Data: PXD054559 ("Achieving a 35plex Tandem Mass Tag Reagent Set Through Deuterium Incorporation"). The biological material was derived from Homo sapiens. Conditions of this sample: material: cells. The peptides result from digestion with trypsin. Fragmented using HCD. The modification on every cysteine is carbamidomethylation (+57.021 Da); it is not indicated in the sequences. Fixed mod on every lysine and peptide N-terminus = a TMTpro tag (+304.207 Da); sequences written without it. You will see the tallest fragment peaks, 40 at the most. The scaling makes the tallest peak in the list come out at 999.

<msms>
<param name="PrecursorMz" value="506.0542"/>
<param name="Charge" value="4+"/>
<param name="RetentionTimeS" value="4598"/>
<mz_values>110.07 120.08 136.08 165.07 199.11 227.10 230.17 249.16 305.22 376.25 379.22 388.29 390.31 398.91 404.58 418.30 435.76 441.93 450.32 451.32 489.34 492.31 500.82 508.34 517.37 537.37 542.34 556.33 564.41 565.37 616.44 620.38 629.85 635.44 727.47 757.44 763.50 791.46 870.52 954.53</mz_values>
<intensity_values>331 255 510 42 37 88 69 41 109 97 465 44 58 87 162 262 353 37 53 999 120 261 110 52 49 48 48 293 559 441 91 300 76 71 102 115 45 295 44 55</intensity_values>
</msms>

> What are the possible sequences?
AIMHLLQM[Oxidation]QALK
Estimated probability: 0.99
Lower-ranked matches: none found

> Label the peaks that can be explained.
imm(H) (110.07); tag ion (305.22); b1 (376.25); b4(2+) (379.22); b5(2+) (435.76); y1 (451.32); b2 (489.34); b6(2+) (492.31); b7(2+) (556.33); y2 (564.41); b3 (620.38); b8(2+) (629.85); y3 (635.44); b4 (757.44); y4 (763.50); b5 (870.52)

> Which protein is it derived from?
Focadhesin (FOCAD, Q5VW36), residues 104 to 115.